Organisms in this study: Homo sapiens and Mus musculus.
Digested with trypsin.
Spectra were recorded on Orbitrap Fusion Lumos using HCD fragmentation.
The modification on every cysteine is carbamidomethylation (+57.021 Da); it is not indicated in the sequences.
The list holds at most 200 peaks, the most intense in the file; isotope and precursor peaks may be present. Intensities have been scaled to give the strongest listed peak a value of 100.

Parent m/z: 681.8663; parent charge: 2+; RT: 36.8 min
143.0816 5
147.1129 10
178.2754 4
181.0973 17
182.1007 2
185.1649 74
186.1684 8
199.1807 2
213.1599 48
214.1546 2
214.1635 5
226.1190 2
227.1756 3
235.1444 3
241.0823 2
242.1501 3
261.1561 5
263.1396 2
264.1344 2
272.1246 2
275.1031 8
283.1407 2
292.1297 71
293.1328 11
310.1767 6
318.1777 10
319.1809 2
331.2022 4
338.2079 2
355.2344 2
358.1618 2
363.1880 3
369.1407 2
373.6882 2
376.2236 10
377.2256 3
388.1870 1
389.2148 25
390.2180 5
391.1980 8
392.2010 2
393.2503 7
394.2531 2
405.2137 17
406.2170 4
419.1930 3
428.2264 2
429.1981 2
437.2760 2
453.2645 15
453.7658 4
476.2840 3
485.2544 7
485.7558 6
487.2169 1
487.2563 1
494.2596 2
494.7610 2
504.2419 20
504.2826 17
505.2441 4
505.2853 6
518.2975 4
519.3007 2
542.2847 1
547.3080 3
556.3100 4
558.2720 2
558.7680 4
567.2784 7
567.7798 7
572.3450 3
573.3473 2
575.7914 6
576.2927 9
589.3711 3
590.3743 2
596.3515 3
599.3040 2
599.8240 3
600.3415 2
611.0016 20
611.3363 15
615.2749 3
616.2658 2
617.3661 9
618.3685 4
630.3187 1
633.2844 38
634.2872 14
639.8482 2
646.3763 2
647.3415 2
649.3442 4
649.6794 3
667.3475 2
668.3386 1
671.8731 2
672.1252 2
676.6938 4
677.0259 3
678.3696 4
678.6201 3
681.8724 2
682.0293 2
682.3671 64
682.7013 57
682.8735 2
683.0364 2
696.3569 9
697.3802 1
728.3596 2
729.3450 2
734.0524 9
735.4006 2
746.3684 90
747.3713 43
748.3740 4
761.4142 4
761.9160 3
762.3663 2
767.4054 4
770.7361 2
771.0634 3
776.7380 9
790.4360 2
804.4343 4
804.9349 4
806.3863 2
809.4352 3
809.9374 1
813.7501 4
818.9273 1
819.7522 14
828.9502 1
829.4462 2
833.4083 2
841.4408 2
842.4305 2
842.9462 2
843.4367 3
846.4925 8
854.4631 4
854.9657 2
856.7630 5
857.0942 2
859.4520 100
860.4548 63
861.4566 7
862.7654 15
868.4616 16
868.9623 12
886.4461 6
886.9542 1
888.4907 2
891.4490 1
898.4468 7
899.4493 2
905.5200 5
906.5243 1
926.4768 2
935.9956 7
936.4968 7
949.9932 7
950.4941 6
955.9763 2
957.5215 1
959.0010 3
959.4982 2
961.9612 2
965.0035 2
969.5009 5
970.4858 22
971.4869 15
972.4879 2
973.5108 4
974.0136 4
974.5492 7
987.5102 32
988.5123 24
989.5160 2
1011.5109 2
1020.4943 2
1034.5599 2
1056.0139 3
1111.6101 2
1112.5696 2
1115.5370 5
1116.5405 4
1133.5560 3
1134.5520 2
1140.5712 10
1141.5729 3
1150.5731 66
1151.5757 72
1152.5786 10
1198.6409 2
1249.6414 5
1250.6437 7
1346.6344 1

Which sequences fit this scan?
LVYQIIEDAGNK 0.99

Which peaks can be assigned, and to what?
859.45 is y8, 746.37 is y7, 185.16 is a2, 1151.58 is y10 isotope, 292.13 is internal YQ, 1150.57 is y10, 860.45 is y8 isotope, 213.16 is b2, 747.37 is y7 isotope, 633.28 is y6, 987.51 is y9, 389.21 is y4, 988.51 is y9 isotope, 970.49 is y9-17, 504.24 is y5, 504.28 is b4, 405.21 is internal YQI, 971.49 is y9-17 isotope, 634.29 is y6 isotope, 293.13 is internal YQ isotope, 318.18 is y3, 147.11 is y1, 1152.58 is y10 2nd isotope, 376.22 is b3, 617.37 is b5, 186.17 is a2 isotope, 391.20 is internal VYQ, 861.46 is y8 2nd isotope, 1250.64 is y11 isotope, 567.28 is y10-17(2+), 485.25 is y9-18(2+), 567.78 is y10-17(2+) isotope, 485.76 is y9-18(2+) isotope, 505.29 is b4 isotope, 575.79 is y10(2+), 261.16 is y2, 214.16 is b2 isotope, 1249.64 is y11, 390.22 is y4 isotope, 969.50 is y9-18, 518.30 is internal YQII, 406.22 is internal YQI isotope, 618.37 is b5 isotope, 748.37 is y7 2nd isotope, 505.24 is y5 isotope, 615.27 is y6-18, 1133.56 is y10-17, 242.15 is internal QI, 589.37 is a5, 235.14 is internal VY-28, 227.18 is internal II, 476.28 is a4, 377.23 is b3 isotope, 843.44 is y8-17 isotope, 1134.55 is y10-17 isotope, 842.43 is y8-17, 729.35 is y7-17, 841.44 is y8-18, 989.52 is y9 2nd isotope, 199.18 is internal II-28, 681.87 is precursor(2+), 264.13 is internal YQ-28, 263.14 is internal VY, 494.26 is y9(2+), 355.23 is internal QII, 600.34 is b5-17, 728.36 is y7-18, 494.76 is y9(2+) isotope, 392.20 is internal VYQ isotope, 972.49 is y9-17 2nd isotope, 358.16 is internal IED, 373.69 is y7(2+), 519.30 is internal YQII isotope, 590.37 is a5 isotope, 319.18 is y3 isotope, 429.20 is internal IEDA, 214.15 is internal QI-28, 487.22 is y5-17, 487.26 is b4-17

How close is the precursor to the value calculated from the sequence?
That is an error of -0.8 ppm, since the calculated m/z is 681.8668.

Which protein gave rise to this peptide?
DNA-directed RNA polymerase III subunit RPC6 (POLR3F, Q9H1D9, Homo sapiens), residues 94 to 105 (other genes whose proteins hold it: 1).

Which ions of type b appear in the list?
b2, b3, b4 and b5.